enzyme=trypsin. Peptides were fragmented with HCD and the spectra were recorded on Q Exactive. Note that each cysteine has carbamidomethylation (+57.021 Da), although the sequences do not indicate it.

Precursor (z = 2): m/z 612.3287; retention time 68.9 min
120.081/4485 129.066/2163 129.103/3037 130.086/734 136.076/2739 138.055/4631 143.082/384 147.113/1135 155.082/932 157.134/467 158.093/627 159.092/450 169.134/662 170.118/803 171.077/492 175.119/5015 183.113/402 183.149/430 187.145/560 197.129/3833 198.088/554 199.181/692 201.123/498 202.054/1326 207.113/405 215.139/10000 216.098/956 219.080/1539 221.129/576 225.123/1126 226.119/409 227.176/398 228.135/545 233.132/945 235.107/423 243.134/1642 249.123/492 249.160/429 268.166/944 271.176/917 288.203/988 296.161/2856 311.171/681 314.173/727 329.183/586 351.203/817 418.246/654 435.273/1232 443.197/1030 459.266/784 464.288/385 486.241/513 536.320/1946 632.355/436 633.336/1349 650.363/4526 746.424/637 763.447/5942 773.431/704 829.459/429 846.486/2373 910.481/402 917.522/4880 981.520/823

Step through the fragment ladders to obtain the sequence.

At charge 2+, a precursor m/z of 612.3287 gives a neutral mass of 1222.643 Da.

Here is the y series, read from the C-terminus and starting from water plus a proton (19.018):
y1 175.119: +156.101 = R
y2 288.203: +113.084 = L/I
y3 435.273: +147.070 = F
y4 536.320: +101.047 = T
y5 650.363: +114.043 = N
y6 763.447: +113.084 = L/I
y7 910.481: +147.034 = M(+15.99)
y8 981.520: +71.039 = A
From the end of the y ladder to the whole peptide (MH+): 242.13 = a mass that would fit E + L/I, or K + N

b series read N-terminus first; origin at a proton (1.007):
b2 243.134: +242.127 = a mass that would fit E + L/I, or K + N
b3 314.173: +71.039 = A

From these steps alone: [242.127 Da]AM(ox)LNTFLR. L stands for leucine or isoleucine, which have the same mass.

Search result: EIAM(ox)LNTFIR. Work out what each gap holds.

- EI: calculated 242.127, observed 242.127
Whole peptide: calculated 1222.638 Da, measured 1222.643.

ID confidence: firm
Identified fragments:
215.139  a2
763.447  y6
175.119  y1
917.522  y8-64
650.363  y5
120.081  Imm-F
296.161  b3-18
846.486  y7-64
536.320  y4
243.134  b2
219.080  AM(ox) internal
633.336  y5-17
435.273  y3
225.123  b2-18
443.197  b4-18
288.203  y2
216.098  NT internal
271.176  y2-17
981.520  y8
314.173  b3
311.171  LNT-18 internal
418.246  y3-17
746.424  y6-17
158.093  y1-17
329.183  LNT internal
221.129  TF-28 internal
198.088  NT-18 internal
228.135  LN internal
249.123  TF internal
632.355  y5-18
910.481  y7